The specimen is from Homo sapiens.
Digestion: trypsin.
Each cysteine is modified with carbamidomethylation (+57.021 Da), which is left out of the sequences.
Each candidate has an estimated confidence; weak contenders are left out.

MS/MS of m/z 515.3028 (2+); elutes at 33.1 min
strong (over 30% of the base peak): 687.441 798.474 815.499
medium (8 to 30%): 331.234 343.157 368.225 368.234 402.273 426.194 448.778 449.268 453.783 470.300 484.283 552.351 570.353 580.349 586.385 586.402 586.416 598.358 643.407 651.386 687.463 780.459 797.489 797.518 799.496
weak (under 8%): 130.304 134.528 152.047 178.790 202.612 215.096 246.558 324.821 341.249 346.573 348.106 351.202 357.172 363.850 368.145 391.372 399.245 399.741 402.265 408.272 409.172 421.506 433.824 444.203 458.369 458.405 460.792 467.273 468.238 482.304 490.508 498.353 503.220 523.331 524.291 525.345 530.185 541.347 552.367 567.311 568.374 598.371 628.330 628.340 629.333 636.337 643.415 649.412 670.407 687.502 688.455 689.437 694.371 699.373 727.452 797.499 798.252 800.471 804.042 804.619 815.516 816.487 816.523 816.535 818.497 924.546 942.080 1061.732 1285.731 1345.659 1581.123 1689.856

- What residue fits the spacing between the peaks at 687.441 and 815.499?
  The interval measures 128.058 and matches glutamine (Q), residue mass 128.059.

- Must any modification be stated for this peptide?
  No reportable modification.

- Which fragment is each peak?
  * 331.234 = y3 +LAK
* 402.273 = y4 +A
* 586.385 = y6 +AL
* 687.441 = y7 +T
* 815.499 = y8 +Q
* 343.157 = b3 +DVQ
* 444.203 = b4 +T
* 628.330 = b6 +AL
* 699.373 = b7 +A
* 670.407 = y7-NH3
* 797.489 = y8-H2O
* 798.474 = y8-NH3
* 399.245 = y8-H2O²⁺
* 399.741 = y8-NH3²⁺
* 448.778 = y9-H2O²⁺
* 449.268 = y9-NH3²⁺
* 426.194 = b4-H2O

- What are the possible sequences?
  DVQTALALAK, confident

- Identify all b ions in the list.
  b3, b4, b6 and b7.

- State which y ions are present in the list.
  y3, y4, y6, y7 and y8.

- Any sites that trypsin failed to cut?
  Missed sites: 0.

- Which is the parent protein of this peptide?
  3-hydroxyacyl-CoA dehydrogenase type-2 (HSD17B10, Q99714), residues 70 to 79.